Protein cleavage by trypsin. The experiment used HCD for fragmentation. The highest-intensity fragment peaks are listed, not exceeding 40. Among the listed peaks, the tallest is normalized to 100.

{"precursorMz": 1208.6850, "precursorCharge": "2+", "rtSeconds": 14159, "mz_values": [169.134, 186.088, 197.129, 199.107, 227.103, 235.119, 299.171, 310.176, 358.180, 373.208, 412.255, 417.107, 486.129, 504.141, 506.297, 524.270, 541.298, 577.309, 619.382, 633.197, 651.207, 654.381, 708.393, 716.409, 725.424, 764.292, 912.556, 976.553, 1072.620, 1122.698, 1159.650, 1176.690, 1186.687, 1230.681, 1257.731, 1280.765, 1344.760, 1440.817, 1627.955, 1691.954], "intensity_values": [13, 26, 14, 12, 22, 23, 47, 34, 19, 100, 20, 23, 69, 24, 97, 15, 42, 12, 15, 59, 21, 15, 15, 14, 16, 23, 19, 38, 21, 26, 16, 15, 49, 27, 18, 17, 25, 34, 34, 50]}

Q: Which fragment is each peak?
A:
y2 +YK 310.176
y4 +PV 506.297
y5 +L 619.382
y8 +PIM(ox) 976.553
y10 +PL 1186.687
y11 +A 1257.731
y12 +S 1344.760
y15 +PHL 1691.954
b2 +AN 186.088
b3 +L 299.171
b4 +L 412.255
b5 +E 541.298
b6 +I 654.381
b7 +A 725.424
b10 +PHL 1072.620
b11 +S 1159.650
b12 +A 1230.681
b14 +PL 1440.817
y8-CH4SO 912.556
y10-CH4SO 1122.698
y12-CH4SO 1280.765
y15-CH4SO 1627.955
b5-NH3 524.270
b7-NH3 708.393
precursor-CH4SO 2+ 1176.690
int(PV-CO) 169.134
int(PV) 197.129
int(PH) 235.119
int(PIM(ox)) 358.180

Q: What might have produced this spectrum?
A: ANLLEIAPHLSAPLPIM(ox)LPVYK
P(correct): 0.99
Next best: none

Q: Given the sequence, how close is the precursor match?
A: The calculated m/z equals 1208.6873; accordingly, the error equals -1.9 ppm.

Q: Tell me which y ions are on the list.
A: y2, y4, y5, y8, y10, y11, y12 and y15.

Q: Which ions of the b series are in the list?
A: b2, b3, b4, b5, b6, b7, b10, b11, b12 and b14.

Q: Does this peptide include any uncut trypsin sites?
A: Count: 0.